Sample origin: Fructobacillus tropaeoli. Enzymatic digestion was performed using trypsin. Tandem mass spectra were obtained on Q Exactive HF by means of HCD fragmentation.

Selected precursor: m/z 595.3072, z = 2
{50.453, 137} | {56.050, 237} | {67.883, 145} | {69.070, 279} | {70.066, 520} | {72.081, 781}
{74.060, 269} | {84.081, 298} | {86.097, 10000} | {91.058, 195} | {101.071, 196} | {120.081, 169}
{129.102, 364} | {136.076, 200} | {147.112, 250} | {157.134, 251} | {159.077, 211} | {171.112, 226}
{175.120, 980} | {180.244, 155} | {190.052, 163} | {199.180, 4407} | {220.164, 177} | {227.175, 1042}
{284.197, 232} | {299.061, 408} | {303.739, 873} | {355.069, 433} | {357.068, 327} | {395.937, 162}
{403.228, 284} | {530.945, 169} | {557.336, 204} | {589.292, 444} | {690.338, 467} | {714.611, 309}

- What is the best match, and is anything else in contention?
  1. ILGTDTGELDR (99%)

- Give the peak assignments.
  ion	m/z
y1	175.120
y3	403.228
y5	589.292
y6	690.338
b2	227.175
b3	284.197
a2	199.180
internal GT	159.077
internal LG	171.112
imm. T	74.060
imm. L/I	86.097

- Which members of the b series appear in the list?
  b2 and b3.

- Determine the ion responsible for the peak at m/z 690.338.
  Peak at m/z 690.338, assigned y6: the last 6 residues (TGELDR), charge 1+.

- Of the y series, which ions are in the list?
  y1, y3, y5 and y6.

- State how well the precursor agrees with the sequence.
  Compared with the calculated m/z (595.3066), the error amounts to +1.0 ppm.